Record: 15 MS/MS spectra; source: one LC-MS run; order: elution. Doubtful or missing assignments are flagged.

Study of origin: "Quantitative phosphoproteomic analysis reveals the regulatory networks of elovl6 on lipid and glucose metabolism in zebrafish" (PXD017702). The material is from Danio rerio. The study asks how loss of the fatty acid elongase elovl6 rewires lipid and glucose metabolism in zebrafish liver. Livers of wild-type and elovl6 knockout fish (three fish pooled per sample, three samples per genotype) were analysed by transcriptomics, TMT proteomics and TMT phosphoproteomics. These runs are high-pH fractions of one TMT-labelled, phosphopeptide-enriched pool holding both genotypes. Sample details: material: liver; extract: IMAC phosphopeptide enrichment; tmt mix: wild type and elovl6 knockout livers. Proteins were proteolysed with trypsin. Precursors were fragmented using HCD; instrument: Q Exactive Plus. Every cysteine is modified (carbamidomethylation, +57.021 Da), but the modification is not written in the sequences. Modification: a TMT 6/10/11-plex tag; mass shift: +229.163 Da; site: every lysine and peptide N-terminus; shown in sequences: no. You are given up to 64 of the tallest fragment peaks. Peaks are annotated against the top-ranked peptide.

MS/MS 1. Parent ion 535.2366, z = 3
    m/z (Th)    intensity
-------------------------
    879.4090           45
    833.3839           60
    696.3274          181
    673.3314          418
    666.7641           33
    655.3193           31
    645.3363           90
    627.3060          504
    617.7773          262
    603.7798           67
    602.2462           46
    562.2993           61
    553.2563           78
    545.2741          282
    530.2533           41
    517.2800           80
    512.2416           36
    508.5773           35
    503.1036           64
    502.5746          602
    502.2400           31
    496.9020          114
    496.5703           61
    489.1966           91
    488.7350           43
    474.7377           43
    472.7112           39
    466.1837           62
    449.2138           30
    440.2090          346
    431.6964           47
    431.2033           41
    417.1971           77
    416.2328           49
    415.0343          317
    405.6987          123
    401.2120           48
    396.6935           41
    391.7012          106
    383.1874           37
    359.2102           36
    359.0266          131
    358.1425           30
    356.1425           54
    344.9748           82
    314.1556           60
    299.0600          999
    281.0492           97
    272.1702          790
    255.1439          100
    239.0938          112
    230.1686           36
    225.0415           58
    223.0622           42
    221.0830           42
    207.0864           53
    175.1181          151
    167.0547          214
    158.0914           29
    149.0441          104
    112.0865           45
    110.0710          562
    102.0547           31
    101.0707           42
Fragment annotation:
Q immonium	101.0707
E immonium	102.0547
H immonium	110.0710
R-NH3 immonium	112.0865
y1-NH3	158.0914
y1	175.1181
tag ion	230.1686
y2-NH3	255.1439
y2	272.1702
y5++	314.1556
PEE internal	356.1425
b1	359.2102
b5-H2O++	396.6935
y3	401.2120
b5++	405.6987
b2	416.2328
y7-H3PO4++	417.1971
b6-H3PO4++	440.2090
y7++	466.1837
b7-H3PO4++	488.7350
b6++	489.1966
parent-H3PO4+++	502.5746
y4-H2O	512.2416
a3	517.2800
y4	530.2533
b3	545.2741
b8-H3PO4++	553.2563
b8++	602.2462
b9-H3PO4++	617.7773
y5	627.3060
a4	645.3363
b4-H2O	655.3193
b9++	666.7641
b4	673.3314
y6-H3PO4	696.3274
y7-H3PO4	833.3839
b6-H3PO4	879.4090
Top candidate: EGEQHS(+79.97)PEEPR - confident
Modified residues: phosphorylation on S6; Share of listed intensity explained: 65%; Bond coverage: 10 of 10

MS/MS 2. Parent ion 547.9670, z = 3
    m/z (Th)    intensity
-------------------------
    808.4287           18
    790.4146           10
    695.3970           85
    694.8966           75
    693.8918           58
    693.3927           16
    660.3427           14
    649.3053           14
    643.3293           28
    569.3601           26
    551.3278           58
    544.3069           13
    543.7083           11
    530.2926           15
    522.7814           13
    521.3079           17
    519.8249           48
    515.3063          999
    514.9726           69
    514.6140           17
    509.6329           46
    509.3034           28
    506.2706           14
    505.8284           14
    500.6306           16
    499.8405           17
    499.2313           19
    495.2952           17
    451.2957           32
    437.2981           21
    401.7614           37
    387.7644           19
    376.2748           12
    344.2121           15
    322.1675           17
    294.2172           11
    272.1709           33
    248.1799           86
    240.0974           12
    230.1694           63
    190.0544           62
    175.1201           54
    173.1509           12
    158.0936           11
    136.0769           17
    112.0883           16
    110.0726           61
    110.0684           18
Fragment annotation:
H immonium	110.0726
Y immonium	136.0769
y1-NH3	158.0936
y1	175.1201
tag ion	230.1694
b1++	294.2172
y5-H3PO4++	322.1675
b3++	401.7614
b4++	451.2957
y4-H3PO4	506.2706
parent-H3PO4+++	515.3063
b5++	519.8249
b6++	569.3601
y5-H3PO4	643.3293
Top candidate: KNTVHVYS(+79.97)R - confident
Modified residues: phosphorylation on S8; Share of listed intensity explained: 59%; Bond coverage: 6 of 8

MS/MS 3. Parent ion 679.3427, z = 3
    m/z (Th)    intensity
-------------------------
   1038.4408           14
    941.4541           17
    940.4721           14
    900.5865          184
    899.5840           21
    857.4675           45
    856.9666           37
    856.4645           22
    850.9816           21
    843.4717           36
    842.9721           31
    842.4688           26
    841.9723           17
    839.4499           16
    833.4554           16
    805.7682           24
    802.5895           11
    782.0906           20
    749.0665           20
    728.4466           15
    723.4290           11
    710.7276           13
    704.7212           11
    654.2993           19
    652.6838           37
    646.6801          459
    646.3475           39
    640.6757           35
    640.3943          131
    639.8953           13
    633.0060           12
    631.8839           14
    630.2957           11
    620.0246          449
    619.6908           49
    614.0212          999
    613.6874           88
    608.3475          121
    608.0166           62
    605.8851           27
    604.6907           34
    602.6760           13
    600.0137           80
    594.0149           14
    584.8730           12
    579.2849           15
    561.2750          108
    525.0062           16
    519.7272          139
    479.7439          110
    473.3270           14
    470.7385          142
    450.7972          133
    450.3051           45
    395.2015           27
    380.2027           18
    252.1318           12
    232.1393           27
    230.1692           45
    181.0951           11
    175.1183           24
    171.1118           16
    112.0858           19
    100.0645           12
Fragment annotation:
R-NH3 immonium	112.0858
y1	175.1183
tag ion	230.1692
y2	232.1393
y3	395.2015
b4++	450.7972
y9-H3PO4++	519.7272
y5-H3PO4	561.2750
b7++	605.8851
b8-H3PO4++	640.3943
parent-H3PO4+++	646.6801
b4	900.5865
y9-H3PO4	1038.4408
Top candidate: VKVDGPRS(+79.97)PS(+79.97)YGR - confident
Modified residues: phosphorylation on S8 and phosphorylation on S10; Share of listed intensity explained: 31%; Bond coverage: 5 of 12

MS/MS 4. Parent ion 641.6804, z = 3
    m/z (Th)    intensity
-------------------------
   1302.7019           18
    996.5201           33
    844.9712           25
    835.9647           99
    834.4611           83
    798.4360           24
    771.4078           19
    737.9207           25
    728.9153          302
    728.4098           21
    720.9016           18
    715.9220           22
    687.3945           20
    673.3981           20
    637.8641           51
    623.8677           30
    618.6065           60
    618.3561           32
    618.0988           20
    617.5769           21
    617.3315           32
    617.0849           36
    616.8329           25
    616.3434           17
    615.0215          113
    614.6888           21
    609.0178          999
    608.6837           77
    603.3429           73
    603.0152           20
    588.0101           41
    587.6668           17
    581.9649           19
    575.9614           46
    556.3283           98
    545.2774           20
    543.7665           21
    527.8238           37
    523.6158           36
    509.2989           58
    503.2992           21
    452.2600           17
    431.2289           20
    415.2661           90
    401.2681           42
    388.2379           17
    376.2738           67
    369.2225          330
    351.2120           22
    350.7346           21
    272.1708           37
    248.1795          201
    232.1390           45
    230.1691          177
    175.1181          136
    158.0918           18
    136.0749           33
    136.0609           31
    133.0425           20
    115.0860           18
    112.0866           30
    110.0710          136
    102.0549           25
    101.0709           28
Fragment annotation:
Q immonium	101.0709
R-NH3 immonium	112.0866
Y immonium	136.0749
y1-NH3	158.0918
y1	175.1181
tag ion	230.1691
y2	272.1708
y3-H2O	351.2120
y3	369.2225
b3++	415.2661
y4-H3PO4	452.2600
b5++	527.8238
b6++	556.3283
parent-H3PO4+++	609.0178
b7++	637.8641
b8++	687.3945
b9-H3PO4++	728.9153
y7-H3PO4	771.4078
y9-H3PO4	996.5201
Top candidate: NQKPQGYVT(+79.97)PPR - confident
Modified residues: phosphorylation on T9; Share of listed intensity explained: 57%; Bond coverage: 8 of 11

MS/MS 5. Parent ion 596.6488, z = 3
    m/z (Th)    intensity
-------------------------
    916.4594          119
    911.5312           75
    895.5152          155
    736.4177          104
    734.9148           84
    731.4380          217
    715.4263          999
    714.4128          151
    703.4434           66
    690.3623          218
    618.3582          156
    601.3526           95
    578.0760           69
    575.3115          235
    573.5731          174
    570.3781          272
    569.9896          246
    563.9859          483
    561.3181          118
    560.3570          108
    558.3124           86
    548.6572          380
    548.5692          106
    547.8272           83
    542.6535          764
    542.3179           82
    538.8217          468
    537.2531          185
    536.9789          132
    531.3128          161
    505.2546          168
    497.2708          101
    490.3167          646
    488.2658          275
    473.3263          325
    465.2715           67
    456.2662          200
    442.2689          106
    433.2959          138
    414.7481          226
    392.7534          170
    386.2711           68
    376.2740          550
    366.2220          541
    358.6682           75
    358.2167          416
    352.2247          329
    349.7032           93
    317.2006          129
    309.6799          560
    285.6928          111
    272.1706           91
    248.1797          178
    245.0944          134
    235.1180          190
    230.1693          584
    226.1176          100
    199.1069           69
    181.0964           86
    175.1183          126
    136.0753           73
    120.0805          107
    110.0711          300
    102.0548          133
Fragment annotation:
Y immonium	136.0753
PQ internal	226.1176
tag ion	230.1693
PM(+15.99) internal	245.0944
b3-H3PO4++	309.6799
y5-NH3++	349.7032
y5++	358.2167
b3++	358.6682
b4-H3PO4++	366.2220
y1	376.2740
b1	386.2711
b5-H3PO4++	414.7481
y2	433.2959
b6-H3PO4++	488.2658
y3	490.3167
b6++	537.2531
parent-H3PO4+++	563.9859
parent-CH4SO+++	575.3115
y4-NH3	601.3526
b3-H3PO4	618.3582
y5	715.4263
b4-H3PO4	731.4380
y7-CH4SO	895.5152
Top candidate: RYS(+79.97)LPM(+15.99)PQGGK - confident
Modified residues: phosphorylation on S3 and oxidation on M6; Share of listed intensity explained: 50%; Bond coverage: 6 of 10

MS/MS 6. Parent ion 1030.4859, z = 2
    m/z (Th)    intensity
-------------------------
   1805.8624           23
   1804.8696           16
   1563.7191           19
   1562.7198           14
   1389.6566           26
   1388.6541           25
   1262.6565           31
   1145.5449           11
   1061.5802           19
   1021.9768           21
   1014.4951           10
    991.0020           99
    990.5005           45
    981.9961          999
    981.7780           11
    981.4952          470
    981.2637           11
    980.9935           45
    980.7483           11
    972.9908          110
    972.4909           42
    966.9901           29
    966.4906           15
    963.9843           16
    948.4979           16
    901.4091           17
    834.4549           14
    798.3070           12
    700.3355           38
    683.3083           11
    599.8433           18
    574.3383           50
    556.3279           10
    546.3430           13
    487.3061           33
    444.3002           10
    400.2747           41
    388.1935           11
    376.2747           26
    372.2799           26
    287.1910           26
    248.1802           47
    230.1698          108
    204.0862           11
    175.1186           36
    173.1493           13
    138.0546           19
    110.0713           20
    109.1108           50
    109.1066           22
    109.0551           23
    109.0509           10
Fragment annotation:
y1	175.1186
tag ion	230.1698
b1	287.1910
a2	372.2799
y4-H3PO4	388.1935
b2	400.2747
b3	487.3061
a4	546.3430
b4-H2O	556.3279
b4	574.3383
y8-H3PO4	700.3355
y8	798.3070
b6	834.4549
y10-H3PO4	901.4091
b7	948.4979
parent-H3PO4++	981.4952
parent-H3PO4++ 13C	981.9961
y11-H3PO4	1014.4951
parent-NH3++	1021.9768
b8	1061.5802
b10	1262.6565
y14-H3PO4	1388.6541
y14-H3PO4 13C	1389.6566
y16-H3PO4	1562.7198
y16-H3PO4 13C	1563.7191
Top candidate: GISSPYNLSNPGSAS(+79.97)GSR - tentative; or GISSPYNLSNPGSASGS(+79.97)R - tentative; or GISSPYNLSNPGS(+79.97)ASGSR - doubtful
The site of the modification is ambiguous.

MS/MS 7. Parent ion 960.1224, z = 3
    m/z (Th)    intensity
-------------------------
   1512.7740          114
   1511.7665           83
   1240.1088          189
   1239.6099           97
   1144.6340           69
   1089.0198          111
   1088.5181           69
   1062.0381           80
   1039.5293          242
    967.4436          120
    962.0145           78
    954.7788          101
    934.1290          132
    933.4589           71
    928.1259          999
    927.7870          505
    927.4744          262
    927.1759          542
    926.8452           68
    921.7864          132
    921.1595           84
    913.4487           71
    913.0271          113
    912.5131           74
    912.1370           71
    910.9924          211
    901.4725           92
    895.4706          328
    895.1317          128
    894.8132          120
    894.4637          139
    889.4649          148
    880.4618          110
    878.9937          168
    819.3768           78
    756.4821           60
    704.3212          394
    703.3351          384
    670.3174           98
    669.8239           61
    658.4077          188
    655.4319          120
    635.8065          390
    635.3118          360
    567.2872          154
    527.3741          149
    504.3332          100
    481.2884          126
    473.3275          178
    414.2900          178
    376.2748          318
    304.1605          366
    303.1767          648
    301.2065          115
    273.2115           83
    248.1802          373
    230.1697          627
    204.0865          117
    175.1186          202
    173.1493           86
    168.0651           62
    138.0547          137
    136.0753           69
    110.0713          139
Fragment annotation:
y1	175.1186
tag ion	230.1697
a1	273.2115
b1	301.2065
y2	303.1767
b2	414.2900
b3	527.3741
PPRTD internal	567.2872
y11++	635.3118
b4	655.4319
y12-H3PO4++	669.8239
y6	703.3351
b5	756.4821
y15-H3PO4++	819.3768
b17-H3PO4++	1039.5293
b17++	1088.5181
b17++ 13C	1089.0198
b21-H3PO4++	1239.6099
b21-H3PO4++ 13C	1240.1088
b12-H3PO4	1511.7665
b12-H3PO4 13C	1512.7740
Top candidate: ALIQTCLNSPDS(+79.97)PPRTDPSTDQR - fairly confident; or ALIQTCLNS(+79.97)PDSPPRTDPSTDQR - doubtful
The site of the modification is ambiguous.
Modified residues: phosphorylation on S12; Share of listed intensity explained: 34%; Bond coverage: 9 of 22

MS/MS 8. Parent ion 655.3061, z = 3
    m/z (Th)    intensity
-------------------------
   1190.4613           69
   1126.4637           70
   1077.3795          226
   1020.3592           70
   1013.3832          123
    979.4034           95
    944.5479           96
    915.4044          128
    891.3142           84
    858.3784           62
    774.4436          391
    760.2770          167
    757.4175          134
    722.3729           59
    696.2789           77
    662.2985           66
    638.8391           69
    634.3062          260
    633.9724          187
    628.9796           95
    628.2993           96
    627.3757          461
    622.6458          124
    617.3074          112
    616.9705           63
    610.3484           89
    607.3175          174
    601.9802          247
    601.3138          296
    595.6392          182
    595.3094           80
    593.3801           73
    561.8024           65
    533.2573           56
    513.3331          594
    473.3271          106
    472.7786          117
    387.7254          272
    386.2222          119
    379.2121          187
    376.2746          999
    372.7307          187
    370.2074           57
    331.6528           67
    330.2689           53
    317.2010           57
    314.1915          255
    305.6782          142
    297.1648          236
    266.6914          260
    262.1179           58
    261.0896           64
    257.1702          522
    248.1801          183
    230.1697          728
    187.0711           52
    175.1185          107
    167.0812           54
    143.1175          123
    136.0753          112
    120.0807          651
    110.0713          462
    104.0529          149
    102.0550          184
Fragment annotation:
E immonium	102.0550
M immonium	104.0529
H immonium	110.0713
F immonium	120.0807
EG internal	187.0711
tag ion	230.1697
y2++	257.1702
EM internal	261.0896
FN internal	262.1179
y3-NH3++	305.6782
y3++	314.1915
b1	317.2010
y1	376.2746
y4-NH3++	379.2121
b2-H3PO4	386.2222
y4++	387.7254
y6++	472.7786
y2	513.3331
b3-H3PO4	533.2573
y3-NH3	610.3484
parent-H3PO4+++	622.6458
y3	627.3757
parent-CH4SO+++	633.9724
parent-CH4SO+++ 13C	634.3062
b4-H3PO4	662.2985
b4-CH4SO	696.2789
y4-NH3	757.4175
b4	760.2770
y4	774.4436
b5	891.3142
y6	944.5479
b7-H3PO4	979.4034
b7-CH4SO	1013.3832
b6	1020.3592
b7	1077.3795
b8-CH4SO	1126.4637
b8	1190.4613
Top candidate: SS(+79.97)M(+15.99)EMEGIFNHK - fairly confident; or S(+79.97)SM(+15.99)EMEGIFNHK - doubtful
The site of the modification is ambiguous.
Modified residues: phosphorylation on S2 and oxidation on M3; Share of listed intensity explained: 72%; Bond coverage: 9 of 11

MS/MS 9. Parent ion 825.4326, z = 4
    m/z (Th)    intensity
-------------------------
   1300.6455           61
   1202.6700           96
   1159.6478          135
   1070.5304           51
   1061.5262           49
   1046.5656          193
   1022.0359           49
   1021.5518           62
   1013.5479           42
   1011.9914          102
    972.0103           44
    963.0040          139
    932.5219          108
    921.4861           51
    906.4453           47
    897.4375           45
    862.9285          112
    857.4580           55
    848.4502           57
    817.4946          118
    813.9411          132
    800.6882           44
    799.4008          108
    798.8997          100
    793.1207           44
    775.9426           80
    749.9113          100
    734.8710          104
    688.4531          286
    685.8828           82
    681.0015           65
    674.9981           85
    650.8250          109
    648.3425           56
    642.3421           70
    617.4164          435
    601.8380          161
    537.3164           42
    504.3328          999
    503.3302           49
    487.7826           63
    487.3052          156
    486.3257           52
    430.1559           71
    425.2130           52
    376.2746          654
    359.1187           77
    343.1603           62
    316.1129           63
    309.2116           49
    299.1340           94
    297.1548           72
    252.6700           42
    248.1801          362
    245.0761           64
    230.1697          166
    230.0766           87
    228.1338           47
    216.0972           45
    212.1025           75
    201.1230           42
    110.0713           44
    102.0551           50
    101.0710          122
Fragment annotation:
Q immonium	101.0710
E immonium	102.0551
H immonium	110.0713
TV internal	201.1230
QS internal	216.0972
QV internal	228.1338
ND internal	230.0766
tag ion	230.1697
DE internal	245.0761
y2++	252.6700
PAQ internal	297.1548
y3++	309.2116
DEA internal	316.1129
IND internal	343.1603
NDE internal	359.1187
y1	376.2746
PAQQ internal	425.2130
NDEA internal	430.1559
y2-H2O	486.3257
y2-NH3	487.3052
b7-H3PO4++	487.7826
y2	504.3328
b8-H3PO4++	537.3164
b9-H3PO4++	601.8380
y3	617.4164
b9++	650.8250
b11-H3PO4++	685.8828
y4	688.4531
b11++	734.8710
b12-H3PO4++	749.9113
b12++	798.8997
b12++ 13C	799.4008
b13-H3PO4++	813.9411
y5	817.4946
b14-H3PO4++	857.4580
b13++	862.9285
b14-H2O++	897.4375
b14++	906.4453
b15-H3PO4++	921.4861
y6	932.5219
b16-H3PO4++	972.0103
b16-H2O++	1011.9914
b17-H3PO4++	1021.5518
y7	1046.5656
b17-H2O++	1061.5262
b17++	1070.5304
y8	1159.6478
b9-H3PO4	1202.6700
b9	1300.6455
Top candidate: SLPS(+79.97)LHQVEPAQQSQTVINDEAIQK - leaning; or S(+79.97)LPSLHQVEPAQQSQTVINDEAIQK - doubtful
The site of the modification is ambiguous.

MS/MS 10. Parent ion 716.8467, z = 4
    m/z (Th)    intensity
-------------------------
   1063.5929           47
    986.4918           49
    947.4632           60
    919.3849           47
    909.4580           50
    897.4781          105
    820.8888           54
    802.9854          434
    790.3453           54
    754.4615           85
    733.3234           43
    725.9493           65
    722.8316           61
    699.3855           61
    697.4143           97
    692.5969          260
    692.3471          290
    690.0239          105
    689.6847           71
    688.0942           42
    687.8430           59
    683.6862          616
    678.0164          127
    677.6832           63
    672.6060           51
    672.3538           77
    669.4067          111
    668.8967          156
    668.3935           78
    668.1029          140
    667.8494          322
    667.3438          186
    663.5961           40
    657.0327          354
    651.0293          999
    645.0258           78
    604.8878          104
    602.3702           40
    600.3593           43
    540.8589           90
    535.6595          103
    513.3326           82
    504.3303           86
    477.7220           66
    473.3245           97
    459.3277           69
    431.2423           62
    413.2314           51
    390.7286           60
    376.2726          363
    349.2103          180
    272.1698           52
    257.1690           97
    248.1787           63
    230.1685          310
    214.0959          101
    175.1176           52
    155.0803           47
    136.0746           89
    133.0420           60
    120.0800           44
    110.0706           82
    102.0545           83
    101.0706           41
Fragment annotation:
Q immonium	101.0706
E immonium	102.0545
H immonium	110.0706
F immonium	120.0800
tag ion	230.1685
y2++	257.1690
y4++	349.2103
y1	376.2726
y5-H3PO4++	390.7286
y2	513.3326
y3	600.3593
parent-H3PO4++++	692.3471
parent-H3PO4++++ 13C	692.5969
y4	697.4143
b11++	722.8316
b13-H2O++	820.8888
b15-H3PO4++	909.4580
Top candidate: LS(+79.97)GTAARSFEDLTEQAT(+79.97)PSHK - doubtful; or LSGTAARS(+79.97)FEDLTEQAT(+79.97)PSHK - doubtful; or LSGT(+79.97)AARSFEDLTEQAT(+79.97)PSHK - doubtful; or LS(+79.97)GTAARSFEDLT(+79.97)EQATPSHK - doubtful
The site of the modification is ambiguous.

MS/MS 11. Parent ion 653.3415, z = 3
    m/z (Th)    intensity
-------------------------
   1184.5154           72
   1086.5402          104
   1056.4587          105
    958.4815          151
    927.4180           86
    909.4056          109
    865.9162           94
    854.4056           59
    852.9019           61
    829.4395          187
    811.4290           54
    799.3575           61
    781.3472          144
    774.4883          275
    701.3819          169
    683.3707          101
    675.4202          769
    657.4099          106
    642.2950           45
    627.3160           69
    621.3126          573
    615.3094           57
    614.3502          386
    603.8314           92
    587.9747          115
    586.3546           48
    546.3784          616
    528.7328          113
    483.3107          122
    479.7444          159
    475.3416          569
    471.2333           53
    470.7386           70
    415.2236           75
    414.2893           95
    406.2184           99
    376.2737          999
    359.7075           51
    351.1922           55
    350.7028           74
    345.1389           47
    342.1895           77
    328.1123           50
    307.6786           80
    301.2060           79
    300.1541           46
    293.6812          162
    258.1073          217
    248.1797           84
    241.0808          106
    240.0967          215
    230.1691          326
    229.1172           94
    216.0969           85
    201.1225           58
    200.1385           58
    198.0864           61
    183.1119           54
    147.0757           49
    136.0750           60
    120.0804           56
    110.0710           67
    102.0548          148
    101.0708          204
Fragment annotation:
Q immonium	101.0708
E immonium	102.0548
SQ-H2O internal	198.0864
VE-CO internal	201.1225
SQ internal	216.0969
VE internal	229.1172
tag ion	230.1691
QE-H2O internal	240.0967
QE internal	258.1073
VEA internal	300.1541
b1	301.2060
SQE internal	345.1389
y1	376.2737
b2	414.2893
y2	475.3416
b3-H3PO4	483.3107
y3	546.3784
b4-H3PO4	614.3502
y4-H2O	657.4099
y4	675.4202
b5-H3PO4	701.3819
y5	774.4883
b5-H2O	781.3472
b5	799.3575
b6-H3PO4	829.4395
b6-H2O	909.4056
b6	927.4180
b7-H3PO4	958.4815
b7	1056.4587
b8-H3PO4	1086.5402
b8	1184.5154
Top candidate: ALS(+79.97)MSQEQVEAVK - confident
Modified residues: phosphorylation on S3; Share of listed intensity explained: 69%; Bond coverage: 10 of 12

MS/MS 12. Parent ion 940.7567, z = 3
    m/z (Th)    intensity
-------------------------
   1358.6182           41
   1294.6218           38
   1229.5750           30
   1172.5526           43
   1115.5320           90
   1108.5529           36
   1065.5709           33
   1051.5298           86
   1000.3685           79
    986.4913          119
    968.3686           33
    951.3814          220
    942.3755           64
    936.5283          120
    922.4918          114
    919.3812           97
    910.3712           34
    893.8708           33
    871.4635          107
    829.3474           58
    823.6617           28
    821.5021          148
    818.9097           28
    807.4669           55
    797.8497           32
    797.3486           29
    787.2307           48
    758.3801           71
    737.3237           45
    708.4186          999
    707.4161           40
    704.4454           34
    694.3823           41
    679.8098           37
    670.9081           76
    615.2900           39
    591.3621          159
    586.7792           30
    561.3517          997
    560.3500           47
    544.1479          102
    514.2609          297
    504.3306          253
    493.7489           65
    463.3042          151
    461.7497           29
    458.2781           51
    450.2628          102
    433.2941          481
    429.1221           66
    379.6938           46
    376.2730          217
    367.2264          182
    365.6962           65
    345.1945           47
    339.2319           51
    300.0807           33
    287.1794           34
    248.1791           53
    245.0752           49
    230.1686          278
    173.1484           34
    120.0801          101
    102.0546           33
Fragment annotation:
E immonium	102.0546
F immonium	120.0801
tag ion	230.1686
DE internal	245.0752
a1	339.2319
b1	367.2264
y1	376.2730
b4++	379.6938
y2	433.2941
b2-CH4SO	450.2628
b6++	493.7489
y3	504.3306
b2	514.2609
y4	561.3517
b8++	586.7792
b9++	615.2900
b10++	679.8098
b4-CH4SO	694.3823
y5	708.4186
b11++	737.3237
b4	758.3801
b5-CH4SO	807.4669
y6	821.5021
b13-H3PO4++	829.3474
b5	871.4635
b14-H3PO4++	893.8708
b6-CH4SO	922.4918
y7	936.5283
b15-H3PO4++	951.3814
b6	986.4913
b15++	1000.3685
b7-CH4SO	1051.5298
y8	1065.5709
b8-CH4SO	1108.5529
b7	1115.5320
b8	1172.5526
b9	1229.5750
b10-CH4SO	1294.6218
b10	1358.6182
Top candidate: HM(+15.99)PFLDEGGEDS(+79.97)DEDIFGAGK - confident
Modified residues: oxidation on M2 and phosphorylation on S12; Share of listed intensity explained: 81%; Bond coverage: 18 of 20

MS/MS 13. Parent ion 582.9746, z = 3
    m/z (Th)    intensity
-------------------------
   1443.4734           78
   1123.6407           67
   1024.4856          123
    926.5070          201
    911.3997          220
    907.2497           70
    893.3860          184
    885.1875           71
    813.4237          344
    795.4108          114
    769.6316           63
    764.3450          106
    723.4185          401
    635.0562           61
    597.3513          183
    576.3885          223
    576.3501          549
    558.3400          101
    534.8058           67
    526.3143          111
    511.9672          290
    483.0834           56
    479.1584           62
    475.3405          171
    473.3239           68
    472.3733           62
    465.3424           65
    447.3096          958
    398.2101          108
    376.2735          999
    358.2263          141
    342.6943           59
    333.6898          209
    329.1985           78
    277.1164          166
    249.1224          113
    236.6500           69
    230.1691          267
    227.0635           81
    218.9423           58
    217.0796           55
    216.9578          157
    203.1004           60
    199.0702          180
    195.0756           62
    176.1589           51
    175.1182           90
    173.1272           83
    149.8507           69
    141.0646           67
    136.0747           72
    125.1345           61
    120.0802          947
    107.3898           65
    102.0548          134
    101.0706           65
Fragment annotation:
Q immonium	101.0706
E immonium	102.0548
F immonium	120.0802
SE-H2O internal	199.0702
SE internal	217.0796
tag ion	230.1691
FE-CO internal	249.1224
FE internal	277.1164
b1	358.2263
y1	376.2735
y2	447.3096
b3-H3PO4	526.3143
y3-H2O	558.3400
y3	576.3501
b4-H3PO4	597.3513
y4	723.4185
b5-H2O	764.3450
b6-H3PO4	813.4237
b6-H2O	893.3860
b6	911.3997
b7-H3PO4	926.5070
b7	1024.4856
Top candidate: QVS(+79.97)ASELFEAK - confident
Modified residues: phosphorylation on S3; Share of listed intensity explained: 68%; Bond coverage: 6 of 10

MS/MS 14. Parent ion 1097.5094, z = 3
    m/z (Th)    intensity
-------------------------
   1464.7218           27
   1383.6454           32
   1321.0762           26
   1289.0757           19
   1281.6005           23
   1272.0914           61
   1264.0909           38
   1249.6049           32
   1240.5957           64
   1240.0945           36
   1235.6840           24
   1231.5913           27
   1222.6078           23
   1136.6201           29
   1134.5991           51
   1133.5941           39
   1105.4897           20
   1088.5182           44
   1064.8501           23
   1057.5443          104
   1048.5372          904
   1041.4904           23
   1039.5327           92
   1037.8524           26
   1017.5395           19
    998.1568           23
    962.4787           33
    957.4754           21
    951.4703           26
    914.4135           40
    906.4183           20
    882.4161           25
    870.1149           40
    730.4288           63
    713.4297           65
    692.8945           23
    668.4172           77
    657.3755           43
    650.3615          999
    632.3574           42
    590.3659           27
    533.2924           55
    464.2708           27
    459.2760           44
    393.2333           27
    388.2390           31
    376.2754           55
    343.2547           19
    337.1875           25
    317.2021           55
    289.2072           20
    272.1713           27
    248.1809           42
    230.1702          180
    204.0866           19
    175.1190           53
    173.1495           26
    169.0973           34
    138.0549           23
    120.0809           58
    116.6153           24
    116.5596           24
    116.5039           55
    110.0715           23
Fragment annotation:
F immonium	120.0809
y1	175.1190
tag ion	230.1702
y2	272.1713
b1	393.2333
y6-H2O	632.3574
y6	650.3615
b13-H3PO4++	914.4135
b6-CH4SO	1041.4904
parent-H3PO4+++	1064.8501
b6	1105.4897
y22++	1231.5913
b20-H3PO4++	1272.0914
b20++	1321.0762
Top candidate: YCM(+15.99)EYIPESRPSS(+79.97)PTAFALDPPPSPR - tentative; or YCM(+15.99)EYIPESRPS(+79.97)SPTAFALDPPPSPR - doubtful; or YCM(+15.99)EYIPES(+79.97)RPSSPTAFALDPPPSPR - doubtful
The site of the modification is ambiguous.

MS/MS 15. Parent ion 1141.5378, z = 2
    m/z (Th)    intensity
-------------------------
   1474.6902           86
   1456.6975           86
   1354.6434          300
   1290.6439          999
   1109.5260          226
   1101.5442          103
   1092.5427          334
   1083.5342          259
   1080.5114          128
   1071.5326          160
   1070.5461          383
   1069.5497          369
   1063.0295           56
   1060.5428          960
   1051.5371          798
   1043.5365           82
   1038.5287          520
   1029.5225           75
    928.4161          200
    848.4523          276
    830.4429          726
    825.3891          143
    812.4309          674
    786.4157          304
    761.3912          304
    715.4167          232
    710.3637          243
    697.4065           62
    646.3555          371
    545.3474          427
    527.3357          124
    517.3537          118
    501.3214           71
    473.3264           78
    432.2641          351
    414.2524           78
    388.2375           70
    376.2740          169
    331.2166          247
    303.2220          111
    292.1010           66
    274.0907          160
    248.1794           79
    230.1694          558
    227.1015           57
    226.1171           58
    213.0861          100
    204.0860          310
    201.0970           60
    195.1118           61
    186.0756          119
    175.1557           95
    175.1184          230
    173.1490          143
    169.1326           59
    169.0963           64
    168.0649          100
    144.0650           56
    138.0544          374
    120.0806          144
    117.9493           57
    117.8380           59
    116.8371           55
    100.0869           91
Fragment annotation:
F immonium	120.0806
y1	175.1184
tag ion	230.1694
a1	303.2220
b1	331.2166
b2-H2O	414.2524
b2	432.2641
a3	517.3537
b3-H2O	527.3357
b3	545.3474
y6	710.3637
b5-H3PO4	715.4167
y7-CH4SO	761.3912
y7	825.3891
b6-H3PO4	830.4429
b6	928.4161
y10-CH4SO	1080.5114
parent-H3PO4++	1092.5427
parent-CH4SO++	1109.5260
y12-CH4SO	1290.6439
y12	1354.6434
Top candidate: TTLTS(+79.97)DPIFGDDLGAFM(+15.99)R - leaning; or TTLT(+79.97)SDPIFGDDLGAFM(+15.99)R - doubtful
The site of the modification is ambiguous.